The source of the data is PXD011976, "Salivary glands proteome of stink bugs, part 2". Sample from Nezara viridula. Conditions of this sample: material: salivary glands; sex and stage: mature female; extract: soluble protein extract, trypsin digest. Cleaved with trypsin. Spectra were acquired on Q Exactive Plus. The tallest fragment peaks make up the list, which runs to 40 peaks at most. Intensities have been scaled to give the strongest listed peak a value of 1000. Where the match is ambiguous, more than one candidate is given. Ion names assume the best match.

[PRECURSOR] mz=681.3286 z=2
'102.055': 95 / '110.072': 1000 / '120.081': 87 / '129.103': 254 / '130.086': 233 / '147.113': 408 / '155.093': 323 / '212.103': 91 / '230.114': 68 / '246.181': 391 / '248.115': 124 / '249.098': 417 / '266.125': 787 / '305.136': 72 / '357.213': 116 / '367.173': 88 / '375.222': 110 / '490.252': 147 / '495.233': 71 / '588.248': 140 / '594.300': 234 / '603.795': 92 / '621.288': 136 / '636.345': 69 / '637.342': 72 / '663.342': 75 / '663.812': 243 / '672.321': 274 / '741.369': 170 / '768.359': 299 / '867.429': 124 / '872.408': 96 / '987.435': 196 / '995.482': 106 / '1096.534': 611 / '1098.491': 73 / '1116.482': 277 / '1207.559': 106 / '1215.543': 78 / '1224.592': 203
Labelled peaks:
ion	m/z
y1	147.113
y2	246.181
y3	375.222
y4	490.252
y5	621.288
y6	768.359
y7	867.429
y8	995.482
y9	1096.534
y10	1224.592
b2	266.125
b3	367.173
b4	495.233
b5	594.300
b6	741.369
b7	872.408
b8	987.435
b9	1116.482
b10	1215.543
y1-H2O	129.103
y1-NH3	130.086
y3-H2O	357.213
y10-NH3	1207.559
y10-H2O^2	603.795
b2-H2O	248.115
b2-NH3	249.098
precursor-H2O^2	672.321
int QT-H2O	212.103
int QT	230.114
imm E	102.055
imm H	110.072
imm F	120.081
Putative peptide: HQTQVFMDEVK
Conf.: 99%
Runners-up: -
Theoretical neutral mass: 1360.6445 Da
Precursor error: -1.4 ppm
Matched intensity: 88%
Bonds covered: 10 of 10
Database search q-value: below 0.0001
From protein: Eukaryotic translation initiation factor 3 subunit L (NEZAVI_LOCUS8420, A0A9P0HB90)
Observed mass: 1360.643 Da
Order not fixed by the main ion series: none